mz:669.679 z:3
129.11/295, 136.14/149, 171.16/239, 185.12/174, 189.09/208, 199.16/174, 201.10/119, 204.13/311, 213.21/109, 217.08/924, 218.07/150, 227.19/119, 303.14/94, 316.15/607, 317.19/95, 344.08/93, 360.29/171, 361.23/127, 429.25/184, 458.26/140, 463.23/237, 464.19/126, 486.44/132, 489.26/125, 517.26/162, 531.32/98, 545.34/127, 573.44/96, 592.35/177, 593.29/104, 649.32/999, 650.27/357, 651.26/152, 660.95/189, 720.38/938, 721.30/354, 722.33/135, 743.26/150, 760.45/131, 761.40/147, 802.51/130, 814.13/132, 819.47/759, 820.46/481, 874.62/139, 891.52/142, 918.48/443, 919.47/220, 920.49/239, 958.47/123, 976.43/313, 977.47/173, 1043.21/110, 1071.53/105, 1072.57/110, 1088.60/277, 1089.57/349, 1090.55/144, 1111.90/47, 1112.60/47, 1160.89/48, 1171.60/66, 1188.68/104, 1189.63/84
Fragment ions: y_2+ (204.13), y_3+ (303.14), y_4+ (360.29), y_5+ (463.23), y_6+ (592.35), y_7+ (649.32), y_8+ (720.38), y_9+ (819.47), y_10+ (918.48), y_12+ (1088.60), y_16++ (761.40), b_2+ (217.08), b_3+ (316.15), b_4+ (429.25), b_6+ (573.44), b_10+ (976.43), b_11+ (1089.57), b_12+ (1188.68), y_1-H2O+ (129.11), b_2-H2O+ (199.16), b_10-H2O+ (958.47), b_11-NH3+ (1072.57), b_12-NH3+ (1171.60), a_2+ (189.09), a_5+ (458.26), a_9+ (891.52), b_11-H2O+ or y_12-NH3+ (1071.53), y_7+ M+1 (650.27), y_8+ M+1 (721.30), y_9+ M+1 (820.46), b_10+ M+1 (977.47), b_11+ M+1 (1090.55), b_12+ M+1 (1189.63)
Matches:
1. SEVLGSAFQGLVVAGECGVGK: 99%
Modified residues: none | Share of listed intensity explained: 71% | Protein match: LINE-1 type transposase domain-containing protein 1 (L1td1, G3UYN0) | Location: 436-456 | Order not fixed by the main ion series: S1-E2, A7-Q9, G20-K21

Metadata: The sample was obtained from Mus musculus. For digestion, trypsin was used. Spectra from Orbitrap Fusion, fragmentation method HCD. Expect fragment mass errors of up to 0.5 m/z.